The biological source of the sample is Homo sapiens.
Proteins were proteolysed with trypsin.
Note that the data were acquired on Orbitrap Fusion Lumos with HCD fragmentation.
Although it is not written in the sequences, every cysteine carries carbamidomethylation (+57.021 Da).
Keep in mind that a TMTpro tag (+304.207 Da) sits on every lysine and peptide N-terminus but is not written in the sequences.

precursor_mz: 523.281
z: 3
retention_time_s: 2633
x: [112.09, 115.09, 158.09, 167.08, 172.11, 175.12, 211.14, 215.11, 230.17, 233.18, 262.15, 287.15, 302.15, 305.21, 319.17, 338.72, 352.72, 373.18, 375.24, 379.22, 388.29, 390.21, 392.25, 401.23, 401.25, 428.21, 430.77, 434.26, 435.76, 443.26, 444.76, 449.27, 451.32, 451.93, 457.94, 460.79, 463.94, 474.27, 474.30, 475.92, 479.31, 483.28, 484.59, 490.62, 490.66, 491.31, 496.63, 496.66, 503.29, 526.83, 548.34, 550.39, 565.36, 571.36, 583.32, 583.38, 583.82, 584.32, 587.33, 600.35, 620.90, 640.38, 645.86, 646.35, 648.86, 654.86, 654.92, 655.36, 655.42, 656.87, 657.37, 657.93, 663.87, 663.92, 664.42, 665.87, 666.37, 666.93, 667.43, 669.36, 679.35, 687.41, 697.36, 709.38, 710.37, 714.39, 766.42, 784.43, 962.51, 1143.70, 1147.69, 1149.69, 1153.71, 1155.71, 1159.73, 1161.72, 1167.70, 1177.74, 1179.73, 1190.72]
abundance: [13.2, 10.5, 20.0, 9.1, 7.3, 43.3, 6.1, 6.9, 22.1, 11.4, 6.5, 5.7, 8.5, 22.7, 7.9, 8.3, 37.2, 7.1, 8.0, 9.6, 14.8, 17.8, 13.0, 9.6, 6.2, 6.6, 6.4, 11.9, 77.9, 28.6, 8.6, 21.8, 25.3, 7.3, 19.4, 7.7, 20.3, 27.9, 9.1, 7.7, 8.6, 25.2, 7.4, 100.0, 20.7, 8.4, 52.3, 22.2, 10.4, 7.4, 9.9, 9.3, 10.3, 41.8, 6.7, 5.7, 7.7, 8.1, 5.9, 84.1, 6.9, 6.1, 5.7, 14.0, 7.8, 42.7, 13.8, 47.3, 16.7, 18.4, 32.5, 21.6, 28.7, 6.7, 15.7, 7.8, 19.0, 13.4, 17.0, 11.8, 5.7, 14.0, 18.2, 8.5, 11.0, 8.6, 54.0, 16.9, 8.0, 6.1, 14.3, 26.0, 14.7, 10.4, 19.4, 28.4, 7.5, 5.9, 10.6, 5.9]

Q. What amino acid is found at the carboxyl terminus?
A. Arginine, symbol R.

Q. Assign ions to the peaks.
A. {"175.12": "y1", "319.17": "y3", "390.21": "y4", "503.29": "y5", "600.35": "y6", "392.25": "b1", "491.31": "b2", "548.34": "b3", "352.72": "b4^2", "401.25": "b5^2", "697.36": "b11^2", "158.09": "y1-17", "215.11": "y2-17", "302.15": "y3-17", "373.18": "y4-17", "583.32": "y6-17", "669.36": "y7-98", "766.42": "y8-98", "687.41": "b4-17", "435.76": "b6-98^2", "490.62": "parent-98^3", "112.09": "imm. R-17", "305.21": "intact tag"}

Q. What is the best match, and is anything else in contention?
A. SVGRPS(+79.97)PLASGR
Est. probability: 0.99
Also possible: nothing close

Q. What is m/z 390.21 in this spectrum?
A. m/z 390.21 is assigned as y4, that is, the last 4 residues (ASGR), charge 1+.

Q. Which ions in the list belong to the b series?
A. b1, b2, b3, b4, b5 and b11.